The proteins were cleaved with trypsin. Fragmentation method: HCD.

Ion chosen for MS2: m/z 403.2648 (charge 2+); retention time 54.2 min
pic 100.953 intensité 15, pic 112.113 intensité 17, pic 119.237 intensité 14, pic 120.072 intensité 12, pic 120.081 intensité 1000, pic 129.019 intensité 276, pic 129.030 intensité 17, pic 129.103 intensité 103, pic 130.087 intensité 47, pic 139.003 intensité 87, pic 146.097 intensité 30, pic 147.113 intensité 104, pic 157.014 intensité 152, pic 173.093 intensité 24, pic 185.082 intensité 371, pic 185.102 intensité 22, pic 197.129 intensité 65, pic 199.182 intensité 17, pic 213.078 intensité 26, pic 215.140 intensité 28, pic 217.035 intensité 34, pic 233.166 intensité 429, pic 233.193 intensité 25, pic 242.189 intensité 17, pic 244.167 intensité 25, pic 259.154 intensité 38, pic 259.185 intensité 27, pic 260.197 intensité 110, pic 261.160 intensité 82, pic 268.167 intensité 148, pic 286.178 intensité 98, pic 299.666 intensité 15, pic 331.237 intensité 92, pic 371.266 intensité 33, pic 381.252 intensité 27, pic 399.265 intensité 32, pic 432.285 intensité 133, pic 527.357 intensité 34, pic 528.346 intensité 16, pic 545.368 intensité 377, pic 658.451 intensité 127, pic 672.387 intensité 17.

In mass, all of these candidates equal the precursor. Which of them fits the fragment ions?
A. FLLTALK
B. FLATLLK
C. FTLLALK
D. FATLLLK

FLLTALK, listed as A.

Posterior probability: 0.99
Peak labels: y1 147.113, y2 260.197, y3 331.237, y4 432.285, y5 545.368, y6 658.451, b2 261.160, y1-H2O 129.103, y1-NH3 130.087, y2-H2O 242.189, y5-H2O 527.357, a2 233.166, int TA 173.093, int LT-H2O 197.129, int LT 215.140, int LTA-H2O 268.167, int LTA 286.178, imm. F 120.081